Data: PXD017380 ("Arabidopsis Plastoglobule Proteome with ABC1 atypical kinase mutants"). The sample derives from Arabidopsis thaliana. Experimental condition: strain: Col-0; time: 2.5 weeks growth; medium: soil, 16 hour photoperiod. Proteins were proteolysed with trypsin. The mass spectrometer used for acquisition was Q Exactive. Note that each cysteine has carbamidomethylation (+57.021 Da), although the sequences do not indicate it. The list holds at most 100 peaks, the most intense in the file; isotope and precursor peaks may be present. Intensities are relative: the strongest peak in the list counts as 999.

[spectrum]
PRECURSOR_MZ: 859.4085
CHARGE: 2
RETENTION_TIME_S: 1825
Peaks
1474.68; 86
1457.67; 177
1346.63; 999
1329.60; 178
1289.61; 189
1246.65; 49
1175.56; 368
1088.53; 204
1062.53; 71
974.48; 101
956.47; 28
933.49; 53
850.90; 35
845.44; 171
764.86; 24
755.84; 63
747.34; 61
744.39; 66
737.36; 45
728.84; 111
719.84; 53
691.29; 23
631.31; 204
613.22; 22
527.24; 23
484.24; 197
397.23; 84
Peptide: TAAQGNSNETLFSSYK, confident
Modified residues: none
Mass error: +4.0 ppm
Share of listed intensity explained: 85%
Bonds covered: 10 of 15
Residues the ladder does not order: T1-A3, S13-K16
Fragment ions:
y4 484.24
y5 631.31
y13-H2O^2+ 728.84
y6 744.39
y14-NH3^2+ 764.86
y7 845.44
precursor-NH3^2+ 850.90
y8-H2O 956.47
y8 974.48
y9 1088.53
y10 1175.56
y11 1289.61
y12-NH3 1329.60
y12 1346.63
y13-NH3 1457.67
y13 1474.68